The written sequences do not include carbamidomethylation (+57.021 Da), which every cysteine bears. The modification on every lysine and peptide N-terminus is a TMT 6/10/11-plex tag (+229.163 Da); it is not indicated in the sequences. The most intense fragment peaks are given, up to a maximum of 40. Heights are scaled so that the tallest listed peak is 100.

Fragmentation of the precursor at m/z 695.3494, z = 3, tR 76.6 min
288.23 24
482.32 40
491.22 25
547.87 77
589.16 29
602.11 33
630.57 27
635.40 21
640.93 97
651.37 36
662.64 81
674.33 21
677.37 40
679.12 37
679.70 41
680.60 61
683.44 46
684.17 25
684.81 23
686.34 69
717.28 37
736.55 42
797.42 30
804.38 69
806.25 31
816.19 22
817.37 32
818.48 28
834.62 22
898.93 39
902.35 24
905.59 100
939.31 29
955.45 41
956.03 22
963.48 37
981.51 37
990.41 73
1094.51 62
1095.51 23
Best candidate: EFPAGSYLWSQDGEIR
Certainty: confident, 99%
Mods: only the fixed ones
Elemental formula: C92[13C]4H139N22[15N]O29
Theoretical neutral mass: 2083.0214 Da
Precursor mass error: +2.4 ppm
Matched intensity: 49%
Bond coverage: 11 of 15
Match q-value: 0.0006
Protein: Asparagine synthetase B [glutamine-hydrolyzing] (asnB, P22106)
Position in protein: 174-189
Species: Escherichia coli
Precursor neutral mass: 2083.026 Da
Order not fixed by the main ion series: E1-A4, S6-Y7
Ions assigned:
288.23 24 y2
482.32 40 ?
491.22 25 b7 2+
547.87 77 b8 2+
589.16 29 y5
602.11 33 ?
630.57 27 ?
635.40 21 ?
640.93 97 b9 2+
651.37 36 ?
662.64 81 ?
674.33 21 b4
677.37 40 y11 2+
679.12 37 ?
679.70 41 ?
680.60 61 ?
683.44 46 ?
684.17 25 b10 2+
684.81 23 ?
686.34 69 ?
717.28 37 y6
736.55 42 ?
797.42 30 ?
804.38 69 y7
806.25 31 b12 2+
816.19 22 ?
817.37 32 ?
818.48 28 ?
834.62 22 b13 2+
898.93 39 b14 2+
902.35 24 ?
905.59 100 ?
939.31 29 ?
955.45 41 b15 2+
956.03 22 ?
963.48 37 b7-H2O
981.51 37 b7
990.41 73 y8
1094.51 62 b8
1095.51 23 b8 iso1

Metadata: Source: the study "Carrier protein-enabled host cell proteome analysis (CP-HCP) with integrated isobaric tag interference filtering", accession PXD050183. Organism of origin: Escherichia coli. Sample conditions: strain: DH5-alpha; material: cell lysate digest; medium: LB broth. Proteins were digested with trypsin. These are CID spectra acquired on Orbitrap Fusion. Fragment masses are of low resolution, good to about 0.5 m/z.